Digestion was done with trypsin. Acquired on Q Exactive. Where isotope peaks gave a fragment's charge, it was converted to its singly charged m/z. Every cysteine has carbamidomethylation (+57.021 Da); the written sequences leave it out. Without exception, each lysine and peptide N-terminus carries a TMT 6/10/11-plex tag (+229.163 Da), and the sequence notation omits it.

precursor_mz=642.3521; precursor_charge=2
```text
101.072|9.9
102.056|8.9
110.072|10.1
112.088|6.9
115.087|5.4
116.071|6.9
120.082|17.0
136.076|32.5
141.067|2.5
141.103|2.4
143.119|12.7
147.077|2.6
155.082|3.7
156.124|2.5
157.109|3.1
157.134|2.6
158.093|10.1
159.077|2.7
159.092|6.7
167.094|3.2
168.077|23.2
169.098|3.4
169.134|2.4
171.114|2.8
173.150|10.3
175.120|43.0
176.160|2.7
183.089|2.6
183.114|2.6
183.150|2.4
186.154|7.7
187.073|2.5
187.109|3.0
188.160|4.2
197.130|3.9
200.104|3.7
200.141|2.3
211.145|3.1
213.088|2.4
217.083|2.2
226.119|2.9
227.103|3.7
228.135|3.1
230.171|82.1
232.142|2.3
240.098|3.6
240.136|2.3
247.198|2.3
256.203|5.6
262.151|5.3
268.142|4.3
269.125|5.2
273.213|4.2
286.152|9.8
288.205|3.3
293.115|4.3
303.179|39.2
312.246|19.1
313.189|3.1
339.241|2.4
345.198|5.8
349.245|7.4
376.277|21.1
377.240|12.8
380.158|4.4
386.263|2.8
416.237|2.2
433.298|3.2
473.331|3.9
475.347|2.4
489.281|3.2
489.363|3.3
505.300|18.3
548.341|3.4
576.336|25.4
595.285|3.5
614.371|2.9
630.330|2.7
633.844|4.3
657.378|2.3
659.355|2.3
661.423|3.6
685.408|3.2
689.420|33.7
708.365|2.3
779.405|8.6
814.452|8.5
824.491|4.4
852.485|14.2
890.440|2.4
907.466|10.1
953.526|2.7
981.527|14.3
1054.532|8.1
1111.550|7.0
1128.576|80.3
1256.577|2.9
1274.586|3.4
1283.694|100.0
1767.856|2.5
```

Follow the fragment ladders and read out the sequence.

Precursor m/z 642.3521 at 2+ works out to 1282.690 Da neutral mass.

The y ladder begins at 19.018 (water plus a proton) and is read from the C-terminus:
y1 175.120: +156.102 = R
y2 303.179: +128.059 = Q
y4 595.285: +292.106 = a gap that fits E + Y (order open)
y5 708.365: +113.080 = L/I
y6 779.405: +71.040 = A
y7 907.466: +128.061 = Q
How far from the last y ion to MH+? 376.23 = F with the terminal +229.16

b series read N-terminus first; origin at a proton (1.007):
b1 377.240: +376.233 = F with the terminal +229.16
b2 505.300: +128.060 = Q
b3 576.336: +71.036 = A
b4 689.420: +113.084 = L/I
b5 852.485: +163.065 = Y
b6 981.527: +129.042 = E
Mass difference, last b ion to MH+ minus H2O: 284.16 = a gap that fits Q + R (order open)

Record: peptide FQALYEQR, matched; mass 1282.687 Da, calculated. The mass differences alone cannot distinguish L from I.

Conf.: 99%
Fragment annotation:
mz,ion
101.072,imm Q
102.056,imm E
112.088,imm R-NH3
120.082,imm F
136.076,imm Y
157.109,y1-H2O
158.093,y1-NH3
175.120,y1
230.171,tag ion
286.152,y2-NH3
303.179,y2
313.189,int. QAL
349.245,a1
377.240,b1
505.300,b2
548.341,a3
576.336,b3
595.285,y4
633.844,prec-NH3(2+)
661.423,a4
689.420,b4
708.365,y5
779.405,y6
824.491,a5
852.485,b5
890.440,y7-NH3
907.466,y7
953.526,a6
981.527,b6
1283.694,prec